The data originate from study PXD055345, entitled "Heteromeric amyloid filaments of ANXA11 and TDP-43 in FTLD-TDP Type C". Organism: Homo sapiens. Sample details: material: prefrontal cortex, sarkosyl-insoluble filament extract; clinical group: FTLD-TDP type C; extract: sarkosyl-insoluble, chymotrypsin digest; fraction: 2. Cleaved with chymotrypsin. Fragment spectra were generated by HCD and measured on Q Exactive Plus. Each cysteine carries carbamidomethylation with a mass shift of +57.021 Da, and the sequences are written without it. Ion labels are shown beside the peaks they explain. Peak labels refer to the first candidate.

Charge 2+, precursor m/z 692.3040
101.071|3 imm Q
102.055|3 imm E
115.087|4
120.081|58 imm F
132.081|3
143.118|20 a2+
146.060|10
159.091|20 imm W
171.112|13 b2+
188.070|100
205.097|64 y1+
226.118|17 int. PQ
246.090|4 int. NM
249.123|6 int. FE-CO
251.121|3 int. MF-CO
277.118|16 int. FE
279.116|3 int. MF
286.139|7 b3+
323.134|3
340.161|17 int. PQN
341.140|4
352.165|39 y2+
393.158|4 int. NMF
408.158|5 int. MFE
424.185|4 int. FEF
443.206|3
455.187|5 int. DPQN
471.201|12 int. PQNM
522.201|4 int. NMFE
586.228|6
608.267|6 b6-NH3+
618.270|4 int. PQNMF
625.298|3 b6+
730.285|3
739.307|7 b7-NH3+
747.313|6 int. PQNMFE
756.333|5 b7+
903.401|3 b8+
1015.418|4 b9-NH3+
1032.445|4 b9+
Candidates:
  GIDPQNMFEFW (99%)
Calculated mass: 1382.5965 Da
Bonds covered: 7 of 10
From protein: Glucose-6-phosphate isomerase (GPI, P06744)
Organism: Homo sapiens
Order not fixed by the main ion series: G1-I2, P4-N6